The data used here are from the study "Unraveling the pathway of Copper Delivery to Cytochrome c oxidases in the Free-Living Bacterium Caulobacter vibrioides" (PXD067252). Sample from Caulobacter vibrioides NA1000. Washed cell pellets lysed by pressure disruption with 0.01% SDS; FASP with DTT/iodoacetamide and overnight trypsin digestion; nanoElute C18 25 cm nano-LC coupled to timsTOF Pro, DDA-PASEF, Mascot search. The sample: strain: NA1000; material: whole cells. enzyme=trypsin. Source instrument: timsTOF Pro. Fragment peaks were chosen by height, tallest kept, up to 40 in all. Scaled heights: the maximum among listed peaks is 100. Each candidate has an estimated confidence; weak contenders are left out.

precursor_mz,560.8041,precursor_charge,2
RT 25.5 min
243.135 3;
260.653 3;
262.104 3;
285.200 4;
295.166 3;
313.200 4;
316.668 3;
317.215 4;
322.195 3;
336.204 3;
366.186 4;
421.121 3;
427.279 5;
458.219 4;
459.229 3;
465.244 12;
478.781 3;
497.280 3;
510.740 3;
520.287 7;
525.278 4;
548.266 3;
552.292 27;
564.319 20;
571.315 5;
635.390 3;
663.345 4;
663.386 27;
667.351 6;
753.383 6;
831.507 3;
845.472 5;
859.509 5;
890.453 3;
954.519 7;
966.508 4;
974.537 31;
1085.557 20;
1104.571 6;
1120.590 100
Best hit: VVHEVVPVDQ
Assignment confidence: near certain
Mods: none
Monoisotopic mass: 1119.5924 Da
Error: +1.1 ppm
Matched intensity: 38%
Bonds covered: 6 of 9
From protein: Multifunctional fatty acid oxidation complex subunit alpha FadJ (CCNA_00074, A0A0H3C4F3)
Taxon: Caulobacter vibrioides
Observed mass: 1119.594 Da
Residues the ladder does not order: V1-H3, P7-V8
Explained peaks: {"262.104": "y2", "458.219": "y4", "336.204": "b3", "465.244": "b4", "564.319": "b5", "663.386": "b6", "859.509": "b8", "974.537": "b9", "635.390": "a6", "831.507": "a8", "552.292": "precursor-NH3++"}